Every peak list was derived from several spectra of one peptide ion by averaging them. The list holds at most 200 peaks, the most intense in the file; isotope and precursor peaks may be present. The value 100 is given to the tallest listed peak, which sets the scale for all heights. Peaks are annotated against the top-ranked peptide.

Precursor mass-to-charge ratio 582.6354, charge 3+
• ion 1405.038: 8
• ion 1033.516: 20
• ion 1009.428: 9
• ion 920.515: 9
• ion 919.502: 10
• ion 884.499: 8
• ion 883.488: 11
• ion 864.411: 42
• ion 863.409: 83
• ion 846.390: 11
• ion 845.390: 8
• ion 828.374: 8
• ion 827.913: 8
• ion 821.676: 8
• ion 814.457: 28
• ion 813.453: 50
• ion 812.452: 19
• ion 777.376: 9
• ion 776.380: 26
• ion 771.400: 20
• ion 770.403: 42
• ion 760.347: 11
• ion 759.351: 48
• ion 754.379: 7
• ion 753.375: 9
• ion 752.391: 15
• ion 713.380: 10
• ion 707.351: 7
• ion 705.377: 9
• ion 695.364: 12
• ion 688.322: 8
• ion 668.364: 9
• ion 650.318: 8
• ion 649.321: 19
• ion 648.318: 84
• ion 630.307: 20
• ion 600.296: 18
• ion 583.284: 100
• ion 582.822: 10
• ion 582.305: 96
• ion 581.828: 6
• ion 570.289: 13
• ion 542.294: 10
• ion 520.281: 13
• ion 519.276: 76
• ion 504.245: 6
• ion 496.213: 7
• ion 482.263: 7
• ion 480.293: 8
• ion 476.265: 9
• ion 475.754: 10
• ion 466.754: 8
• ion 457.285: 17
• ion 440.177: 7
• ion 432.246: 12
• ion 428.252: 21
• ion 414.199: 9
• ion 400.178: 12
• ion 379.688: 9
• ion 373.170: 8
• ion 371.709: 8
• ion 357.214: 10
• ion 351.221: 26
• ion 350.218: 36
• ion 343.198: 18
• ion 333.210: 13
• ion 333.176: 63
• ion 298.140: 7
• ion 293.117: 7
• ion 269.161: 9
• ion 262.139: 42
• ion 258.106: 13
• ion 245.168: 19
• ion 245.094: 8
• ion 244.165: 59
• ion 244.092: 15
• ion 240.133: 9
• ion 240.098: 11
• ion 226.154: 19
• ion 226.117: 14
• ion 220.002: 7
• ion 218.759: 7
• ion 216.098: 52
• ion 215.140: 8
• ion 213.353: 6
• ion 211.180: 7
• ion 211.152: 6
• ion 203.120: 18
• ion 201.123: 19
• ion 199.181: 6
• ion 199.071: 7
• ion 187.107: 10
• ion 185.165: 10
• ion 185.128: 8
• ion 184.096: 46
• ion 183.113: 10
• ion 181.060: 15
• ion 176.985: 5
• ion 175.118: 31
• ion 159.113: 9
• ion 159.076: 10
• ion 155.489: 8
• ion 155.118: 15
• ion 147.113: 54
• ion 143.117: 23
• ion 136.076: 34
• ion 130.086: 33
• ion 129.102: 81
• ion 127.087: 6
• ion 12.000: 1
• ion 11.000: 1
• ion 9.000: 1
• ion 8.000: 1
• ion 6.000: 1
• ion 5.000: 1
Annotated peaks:
y1 +K 147.113
y2 +D 262.139
y3 +A 333.176
y4 +V 432.246
y5 +S 519.276
y6 +E 648.318
y7 +Q 776.380
y8 +S 863.409
y10 +GL 1033.516
b2 +KK[Succinyl] 357.214
b4 +NE 600.296
b5 +L 713.380
b6 +G 770.403
b7 +L 883.488
y1-H2O 129.102
y1-NH3 130.086
y6-H2O 630.307
y7-NH3 759.351
y7-H2O^2+ 379.688
y8-H2O 845.390
y8-NH3 846.390
b6-H2O 752.391
b6-NH3 753.375
int SV-CO 159.113
int LS-H2O 183.113
int SV 187.107
int LS 201.123
int SQ 216.098
int QE-H2O 240.098
int NE 244.092
int QE 258.106
int SVAD 373.170
int NELG 414.199
y5 isotope 520.281
y6 isotope 649.321
y6 2nd isotope 650.318
b6-NH3 isotope 754.379
y7-NH3 isotope 760.347
b6 isotope 771.400
y7 isotope 777.376
y8 isotope 864.411
b7 isotope 884.499
What it could be:
1) KK[Succinyl]NELGLSQESVADK: 0.70
2) K[Succinyl]KNELGLSQESVADK: 0.30
These differ only in where the modification sits.

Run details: Organism: Escherichia coli. Dissociation method: HCD.